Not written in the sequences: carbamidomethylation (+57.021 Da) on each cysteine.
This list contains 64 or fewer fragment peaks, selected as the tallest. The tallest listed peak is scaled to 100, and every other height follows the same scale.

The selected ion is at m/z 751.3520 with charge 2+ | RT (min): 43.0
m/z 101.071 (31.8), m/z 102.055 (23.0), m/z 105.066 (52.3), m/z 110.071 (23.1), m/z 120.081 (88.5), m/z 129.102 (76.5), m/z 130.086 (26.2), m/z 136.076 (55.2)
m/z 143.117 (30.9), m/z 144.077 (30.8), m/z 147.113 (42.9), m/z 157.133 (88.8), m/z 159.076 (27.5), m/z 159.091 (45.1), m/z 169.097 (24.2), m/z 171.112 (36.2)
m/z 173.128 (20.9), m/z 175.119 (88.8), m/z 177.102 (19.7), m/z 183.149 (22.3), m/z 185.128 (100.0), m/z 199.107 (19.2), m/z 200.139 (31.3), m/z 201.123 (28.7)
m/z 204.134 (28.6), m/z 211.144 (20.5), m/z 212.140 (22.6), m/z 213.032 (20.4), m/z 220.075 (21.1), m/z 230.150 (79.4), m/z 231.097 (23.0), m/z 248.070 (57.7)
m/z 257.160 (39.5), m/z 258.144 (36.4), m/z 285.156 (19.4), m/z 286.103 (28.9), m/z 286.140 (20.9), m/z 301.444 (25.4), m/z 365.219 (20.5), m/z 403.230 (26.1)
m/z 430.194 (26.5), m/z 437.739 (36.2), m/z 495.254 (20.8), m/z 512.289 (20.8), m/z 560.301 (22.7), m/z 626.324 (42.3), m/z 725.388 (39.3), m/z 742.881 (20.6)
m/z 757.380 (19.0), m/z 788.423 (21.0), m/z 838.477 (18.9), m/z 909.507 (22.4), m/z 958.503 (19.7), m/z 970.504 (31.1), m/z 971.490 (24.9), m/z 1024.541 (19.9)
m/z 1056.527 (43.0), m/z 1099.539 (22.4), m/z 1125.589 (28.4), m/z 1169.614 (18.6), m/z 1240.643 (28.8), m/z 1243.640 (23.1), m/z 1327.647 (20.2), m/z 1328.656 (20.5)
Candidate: SCETDALVNFFAK
Confidence: 99%
Other contenders: none in contention
Modifications: only the fixed ones
Formula: C66H100N16O22S
Precursor error: -1.6 ppm
Matched intensity: 29%
Bond coverage: 10 of 12
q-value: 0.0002
Marked peaks:
147.11,y1
365.22,y3
512.29,y4
626.32,y5
725.39,y6
838.48,y7
909.51,y8
1024.54,y9
1125.59,y10
248.07,b2
129.10,y1-H2O
130.09,y1-NH3
200.14,y2-H2O
201.12,y2-NH3
495.25,y4-NH3
220.08,a2
102.06,imm(E)
120.08,imm(F)

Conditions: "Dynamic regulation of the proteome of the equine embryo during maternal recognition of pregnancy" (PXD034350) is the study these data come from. The analysed material came from Equus caballus. The protease used was trypsin. Fragmentation by HCD; spectra measured on Q Exactive HF.